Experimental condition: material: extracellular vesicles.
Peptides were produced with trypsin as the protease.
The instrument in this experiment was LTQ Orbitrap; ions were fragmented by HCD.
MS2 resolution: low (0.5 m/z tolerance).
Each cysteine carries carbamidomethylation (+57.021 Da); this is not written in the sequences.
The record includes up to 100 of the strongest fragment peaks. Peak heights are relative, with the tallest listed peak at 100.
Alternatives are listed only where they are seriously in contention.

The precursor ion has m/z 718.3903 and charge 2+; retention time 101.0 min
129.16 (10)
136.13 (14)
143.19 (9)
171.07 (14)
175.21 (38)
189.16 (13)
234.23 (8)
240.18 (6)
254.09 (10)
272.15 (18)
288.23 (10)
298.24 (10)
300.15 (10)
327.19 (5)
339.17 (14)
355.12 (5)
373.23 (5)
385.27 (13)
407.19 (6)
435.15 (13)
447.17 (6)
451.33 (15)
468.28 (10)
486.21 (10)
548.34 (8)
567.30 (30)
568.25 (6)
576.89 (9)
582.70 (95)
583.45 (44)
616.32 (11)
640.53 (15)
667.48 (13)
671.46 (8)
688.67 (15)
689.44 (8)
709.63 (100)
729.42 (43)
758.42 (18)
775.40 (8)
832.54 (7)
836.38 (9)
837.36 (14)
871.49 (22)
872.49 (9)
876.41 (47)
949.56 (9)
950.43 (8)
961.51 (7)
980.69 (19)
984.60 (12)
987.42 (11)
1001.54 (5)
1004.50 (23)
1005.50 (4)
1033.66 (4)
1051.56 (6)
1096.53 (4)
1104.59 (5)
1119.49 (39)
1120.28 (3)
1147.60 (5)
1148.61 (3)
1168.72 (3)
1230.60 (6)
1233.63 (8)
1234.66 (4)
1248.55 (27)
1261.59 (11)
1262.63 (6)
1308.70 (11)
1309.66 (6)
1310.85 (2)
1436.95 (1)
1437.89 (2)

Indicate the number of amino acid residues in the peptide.
Number of residues: 11.

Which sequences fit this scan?
[Acetyl]-NDYLLSFRPIR
Reliability: 85%
Could also be: something else (15%)

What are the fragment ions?
mz,ion
175.21,y1
288.23,y2
385.27,y3
775.40,y6
1001.54,y8
582.70,y9(2+)
640.53,y10(2+)
272.15,b2
435.15,b3
548.34,b4
1051.56,b8
1148.61,b9
1261.59,b10
671.46,y5-NH3
758.42,y6-NH3
871.49,y7-NH3
984.60,y8-NH3
254.09,b2-H2O
1033.66,b8-H2O
129.16,a1
407.19,a3
709.63,precursor-H2O(2+)
136.13,immonium Y
872.49,y7-NH3 iso1
1262.63,b10 iso1

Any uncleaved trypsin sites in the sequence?
No missed sites.

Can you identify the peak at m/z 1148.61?
Identity of m/z 1148.61: b9 - the first 9 residues (NDYLLSFRP), charge 1+.

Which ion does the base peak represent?
The ion precursor-H2O(2+) gives the peak at m/z 709.63; it corresponds to the whole peptide after loss of water.